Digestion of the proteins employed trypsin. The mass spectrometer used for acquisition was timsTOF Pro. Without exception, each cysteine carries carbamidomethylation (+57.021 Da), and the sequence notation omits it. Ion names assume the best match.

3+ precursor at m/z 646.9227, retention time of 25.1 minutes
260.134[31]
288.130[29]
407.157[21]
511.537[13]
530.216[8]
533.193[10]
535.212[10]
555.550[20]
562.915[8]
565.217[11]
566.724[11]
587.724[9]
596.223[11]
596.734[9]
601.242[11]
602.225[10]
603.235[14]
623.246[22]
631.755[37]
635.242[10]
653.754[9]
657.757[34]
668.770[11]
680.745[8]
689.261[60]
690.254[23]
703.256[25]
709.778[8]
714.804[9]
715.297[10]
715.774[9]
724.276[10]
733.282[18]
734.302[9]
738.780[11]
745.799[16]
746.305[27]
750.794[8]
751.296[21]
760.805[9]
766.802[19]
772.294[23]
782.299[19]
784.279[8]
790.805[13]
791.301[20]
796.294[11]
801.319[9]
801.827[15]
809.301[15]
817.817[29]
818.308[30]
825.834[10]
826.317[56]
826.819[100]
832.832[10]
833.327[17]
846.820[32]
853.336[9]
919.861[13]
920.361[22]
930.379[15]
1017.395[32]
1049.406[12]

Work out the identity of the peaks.
260.134: a2, 288.130: b2, 407.157: y3, 533.193: DECK internal, 603.235: b5, 635.242: y5, 668.770: y10²⁺, 709.778: b11²⁺, 724.276: y11-H2O²⁺, 733.282: y11²⁺, 766.802: b12²⁺, 772.294: y6, 782.299: y12-NH3²⁺, 790.805: y12²⁺, 791.301: y12²⁺ 13C, 817.817: y13-NH3²⁺, 826.317: y13²⁺, 826.819: y13²⁺ 13C, 846.820: b13²⁺

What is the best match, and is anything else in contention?
TWADECKFEHNNCLD
Match confidence: almost certain

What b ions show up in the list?
b2, b5, b11, b12 and b13.

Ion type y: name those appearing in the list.
y3, y5, y6, y10, y11, y12 and y13.